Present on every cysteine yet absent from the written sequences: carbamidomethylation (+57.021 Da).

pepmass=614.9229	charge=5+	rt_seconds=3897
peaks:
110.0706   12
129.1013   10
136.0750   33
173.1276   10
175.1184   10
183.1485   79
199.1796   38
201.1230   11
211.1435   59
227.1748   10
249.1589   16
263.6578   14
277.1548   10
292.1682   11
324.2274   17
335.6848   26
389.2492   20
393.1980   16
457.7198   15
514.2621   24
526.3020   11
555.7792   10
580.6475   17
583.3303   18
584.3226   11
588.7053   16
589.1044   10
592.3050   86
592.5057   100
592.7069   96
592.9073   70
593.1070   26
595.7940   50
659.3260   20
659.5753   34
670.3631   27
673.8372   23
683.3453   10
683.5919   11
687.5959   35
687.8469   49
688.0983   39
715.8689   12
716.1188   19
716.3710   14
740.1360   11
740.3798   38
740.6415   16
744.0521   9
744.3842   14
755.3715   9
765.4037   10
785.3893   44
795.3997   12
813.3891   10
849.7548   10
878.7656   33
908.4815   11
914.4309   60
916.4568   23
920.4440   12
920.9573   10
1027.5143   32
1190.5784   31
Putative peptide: IPLLSDLTHQISKDYGVYLEDSGHTLR
Estimated probability: 0.99
Precursor mass error: +0.3 ppm; Explained intensity: 70%; Species: Homo sapiens; Residues the ladder does not order: D6-I11, S12-D14, G16-V17, T25-L26
Explained peaks:
ion	m/z
immonium H	110.0706
immonium Y	136.0750
internal LS-CO	173.1276
y1	175.1184
a2	183.1485
internal LL-CO	199.1796
internal LS	201.1230
b2	211.1435
internal LL	227.1748
internal YL-CO	249.1589
y4²⁺	263.6578
internal YL	277.1548
y5²⁺	292.1682
b3	324.2274
y6²⁺	335.6848
y3	389.2492
y7²⁺	393.1980
y8²⁺	457.7198
y9²⁺	514.2621
y5	583.3303
y26⁵⁺	592.3050
y26⁵⁺ M+1	592.5057
y26⁵⁺ M+2	592.7069
y26⁵⁺ M+3	592.9073
y10²⁺	595.7940
y6	670.3631
y12²⁺	673.8372
y13²⁺	755.3715
y7	785.3893
y22³⁺	849.7548
y23³⁺	878.7656
y8	914.4309
y24³⁺	916.4568
y16²⁺	920.4440
y9	1027.5143
y10	1190.5784

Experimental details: The origin of the sample is Homo sapiens. Sample conditions: strain: HAP1; material: cells; genotype: ADO knockout, transfected with JUNB-FLAG plasmid; health: chronic myelogenous leukemia derived cell line; treatment: non-targeting control siRNA; dose: 25 nM siRNA; medium: IMDM; extract: JUNB-FLAG immunoprecipitation (Flag-Trap), Arg-C digest. The measurements used Orbitrap Eclipse as the mass spectrometer and HCD for fragmentation.